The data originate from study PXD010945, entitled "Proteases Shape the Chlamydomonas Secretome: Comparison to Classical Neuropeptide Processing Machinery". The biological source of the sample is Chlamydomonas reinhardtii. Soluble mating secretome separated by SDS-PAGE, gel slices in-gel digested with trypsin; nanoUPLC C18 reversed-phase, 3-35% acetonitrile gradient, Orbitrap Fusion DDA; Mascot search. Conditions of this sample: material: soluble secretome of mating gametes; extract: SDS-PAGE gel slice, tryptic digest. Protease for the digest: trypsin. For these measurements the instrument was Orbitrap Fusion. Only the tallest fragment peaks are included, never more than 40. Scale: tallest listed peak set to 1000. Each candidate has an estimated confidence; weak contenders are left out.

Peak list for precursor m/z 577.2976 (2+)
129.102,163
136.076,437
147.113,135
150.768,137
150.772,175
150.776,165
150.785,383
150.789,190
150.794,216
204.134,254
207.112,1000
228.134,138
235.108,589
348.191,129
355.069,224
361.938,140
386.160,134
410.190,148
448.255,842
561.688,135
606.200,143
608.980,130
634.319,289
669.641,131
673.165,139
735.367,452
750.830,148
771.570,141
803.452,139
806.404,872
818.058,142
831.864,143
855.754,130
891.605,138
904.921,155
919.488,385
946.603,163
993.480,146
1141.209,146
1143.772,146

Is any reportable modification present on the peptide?
No modification to report.

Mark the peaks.
| m/z | ion |
|---|---|
| 147.113 | y1 +K |
| 204.134 | y2 +G |
| 448.255 | y4 +PF |
| 634.319 | y6 +GE |
| 735.367 | y7 +T |
| 806.404 | y8 +A |
| 919.488 | y9 +I |
| 235.108 | b2 +AY |
| 348.191 | b3 +I |
| 129.102 | y1-H2O |
| 207.112 | a2 |
| 136.076 | imm. Y |

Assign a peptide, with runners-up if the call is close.
AYIATGEPFGK (confidence 0.99)